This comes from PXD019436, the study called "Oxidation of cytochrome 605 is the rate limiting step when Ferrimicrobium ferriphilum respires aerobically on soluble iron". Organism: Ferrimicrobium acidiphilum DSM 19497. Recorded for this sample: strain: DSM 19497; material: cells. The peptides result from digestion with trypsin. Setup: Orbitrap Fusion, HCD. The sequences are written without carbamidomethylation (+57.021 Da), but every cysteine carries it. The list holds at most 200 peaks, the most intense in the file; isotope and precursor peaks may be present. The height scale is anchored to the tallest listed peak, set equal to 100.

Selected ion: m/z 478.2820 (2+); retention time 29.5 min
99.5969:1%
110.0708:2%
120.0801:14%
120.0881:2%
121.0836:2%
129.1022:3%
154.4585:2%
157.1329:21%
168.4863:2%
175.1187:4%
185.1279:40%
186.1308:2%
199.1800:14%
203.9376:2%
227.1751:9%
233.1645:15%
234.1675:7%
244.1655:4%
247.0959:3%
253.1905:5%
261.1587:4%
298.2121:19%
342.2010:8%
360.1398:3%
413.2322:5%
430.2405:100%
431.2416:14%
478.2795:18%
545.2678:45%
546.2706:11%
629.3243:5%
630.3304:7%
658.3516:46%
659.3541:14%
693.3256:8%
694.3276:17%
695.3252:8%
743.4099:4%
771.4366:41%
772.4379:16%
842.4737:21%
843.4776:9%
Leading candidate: LALLDPSAR 99%
Precursor mass error: -0.4 ppm | Intensity explained: 78% | Backbone bonds with an ion: 6 of 8 | Source protein: Thiamine-monophosphate kinase (thiL, A0A0D8FYG3) | Taxon: Ferrimicrobium acidiphilum | Observed mass: 954.549 Da
What each peak is: y4 (430.2405); y6 (658.3516); y5 (545.2678); y7 (771.4366); b2 (185.1279); a2 (157.1329); y8 (842.4737); b3 (298.2121); prec^2 (478.2795); y7+i (772.4379); int(LL-CO) (199.1800); y4+i (431.2416); y6+i (659.3541); y5+i (546.2706); y8+i (843.4776); int(LL) (227.1751); int(LLD) (342.2010); y1 (175.1187); b2+i (186.1308)